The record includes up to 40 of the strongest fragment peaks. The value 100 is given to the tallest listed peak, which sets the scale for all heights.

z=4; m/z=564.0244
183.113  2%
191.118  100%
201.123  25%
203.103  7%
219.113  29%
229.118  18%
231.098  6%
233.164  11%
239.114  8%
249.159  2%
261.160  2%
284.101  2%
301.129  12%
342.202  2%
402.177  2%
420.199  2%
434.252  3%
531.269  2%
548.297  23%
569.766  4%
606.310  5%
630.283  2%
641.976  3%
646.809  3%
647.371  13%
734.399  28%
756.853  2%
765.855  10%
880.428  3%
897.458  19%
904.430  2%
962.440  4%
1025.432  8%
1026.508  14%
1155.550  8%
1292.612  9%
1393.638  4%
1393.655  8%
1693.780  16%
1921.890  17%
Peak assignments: 191.118 -> a2; 201.123 -> LD-CO internal; 219.113 -> b2; 229.118 -> LD internal; 233.164 -> FL-CO internal; 239.114 -> HT internal; 261.160 -> FL internal; 301.129 -> YH internal; 342.202 -> LDI internal; 402.177 -> YHT internal; 434.252 -> y3; 531.269 -> y4-NH3; 548.297 -> y4; 569.766 -> y9-NH3++; 646.809 -> y10++; 647.371 -> y5; 734.399 -> y6; 756.853 -> y12-H2O++; 765.855 -> y12++; 880.428 -> y7-NH3; 897.458 -> y7; 1026.508 -> y8; 1155.550 -> y9; 1292.612 -> y10; 1393.655 -> y11; 1693.780 -> y13; 1921.890 -> y15
Shortlist:
1. AFLDIYHTHEEYSVNMRK (0.99)
Chemical formula: C101H149N27O30S
Mass error: +0.0 ppm
Bond coverage: 13 of 17
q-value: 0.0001
Stretches of unproven order: A1-F2, D4-I5, M16-K18

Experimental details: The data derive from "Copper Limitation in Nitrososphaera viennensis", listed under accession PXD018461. The sample was prepared from Nitrososphaera viennensis EN76. Sample conditions: strain: EN76; material: cells; treatment: copper limitation (TETA chelator); time: 13 days; extract: TRIzol protein extract. The peptides come from proteins digested with trypsin. Acquired on Q Exactive Plus. Fragments with a clear isotope pattern were recalculated as singly charged ions.